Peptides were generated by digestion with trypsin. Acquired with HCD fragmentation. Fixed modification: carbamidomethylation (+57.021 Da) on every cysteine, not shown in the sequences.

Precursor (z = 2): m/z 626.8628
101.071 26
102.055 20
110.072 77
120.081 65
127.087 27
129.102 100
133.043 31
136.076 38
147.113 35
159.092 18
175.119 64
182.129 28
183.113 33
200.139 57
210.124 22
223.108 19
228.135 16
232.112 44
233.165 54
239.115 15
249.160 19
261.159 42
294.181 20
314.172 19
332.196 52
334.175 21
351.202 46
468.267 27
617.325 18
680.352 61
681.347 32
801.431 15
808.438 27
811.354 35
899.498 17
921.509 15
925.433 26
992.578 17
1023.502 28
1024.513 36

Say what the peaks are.
110.072 imm H
120.081 imm F
175.119 y1
233.165 a2
261.159 b2
332.196 b3
468.267 y4
680.352 y6
808.438 y7
921.509 y8
992.578 y9

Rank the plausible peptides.
FIAIKPDGVHR
Estimated probability: 0.99
Other contenders: -

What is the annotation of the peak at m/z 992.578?
m/z 992.578, ion y9, the last 9 residues (AIKPDGVHR), charge 1+.

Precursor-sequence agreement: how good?
Calc. m/z 626.8617, error +1.8 ppm.